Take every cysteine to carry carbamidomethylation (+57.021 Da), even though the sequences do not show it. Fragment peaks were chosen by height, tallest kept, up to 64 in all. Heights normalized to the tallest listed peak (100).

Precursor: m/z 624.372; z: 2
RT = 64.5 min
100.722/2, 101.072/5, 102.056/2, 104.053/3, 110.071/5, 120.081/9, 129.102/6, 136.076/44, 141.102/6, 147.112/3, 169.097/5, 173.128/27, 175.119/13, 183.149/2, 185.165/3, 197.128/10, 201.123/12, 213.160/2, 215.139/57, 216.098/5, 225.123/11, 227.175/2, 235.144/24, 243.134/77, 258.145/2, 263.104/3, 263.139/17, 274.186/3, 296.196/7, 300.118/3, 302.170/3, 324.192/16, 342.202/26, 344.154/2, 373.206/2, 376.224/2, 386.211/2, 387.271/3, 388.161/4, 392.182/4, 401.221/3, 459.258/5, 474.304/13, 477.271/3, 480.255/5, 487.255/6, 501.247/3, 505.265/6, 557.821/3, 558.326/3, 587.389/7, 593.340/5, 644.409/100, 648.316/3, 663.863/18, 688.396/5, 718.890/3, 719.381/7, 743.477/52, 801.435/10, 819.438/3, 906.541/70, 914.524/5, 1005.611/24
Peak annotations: 102.056 a_1; 136.076 immonium Y; 173.128 int(LS-CO); 175.119 y_1; 185.165 int(LV-CO); 201.123 int(LS); 213.160 int(LV); 215.139 a_2; 225.123 b_2-H2O; 235.144 int(VY-CO); 243.134 b_2; 258.145 int(GLS); 263.139 int(VY); 274.186 y_2; 324.192 b_3-H2O; 342.202 b_3; 376.224 int(LVY); 387.271 y_3; 474.304 y_4; 477.271 a_4; 487.255 b_4-H2O; 505.265 b_4; 587.389 y_5; 644.409 y_6; 743.477 y_7; 906.541 y_8; 1005.611 y_9
Match: ELVYVGLSLVR (confidence 0.99)
Mods: none
Formula: C58H98N14O16
Theoretical neutral mass: 1246.7285 Da
Matched intensity: 78%
Source protein: Apolipophorin (PSYICH_LOCUS3168, A0A9P0CET2)
Protein positions: 387-397
Precursor neutral mass: 1246.729 Da

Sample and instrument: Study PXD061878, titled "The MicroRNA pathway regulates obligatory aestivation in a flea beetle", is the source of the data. Origin (species): Psylliodes chrysocephalus. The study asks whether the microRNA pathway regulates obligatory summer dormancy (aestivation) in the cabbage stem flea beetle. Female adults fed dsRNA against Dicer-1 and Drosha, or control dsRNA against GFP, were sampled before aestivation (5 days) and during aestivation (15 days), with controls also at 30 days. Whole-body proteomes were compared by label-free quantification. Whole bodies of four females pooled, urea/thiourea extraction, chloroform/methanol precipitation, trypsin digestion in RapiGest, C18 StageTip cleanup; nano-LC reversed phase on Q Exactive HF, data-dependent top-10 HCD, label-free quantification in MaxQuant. The sample: material: whole body, adult females (pool of 4). The digestion used trypsin. Precursors were fragmented using HCD.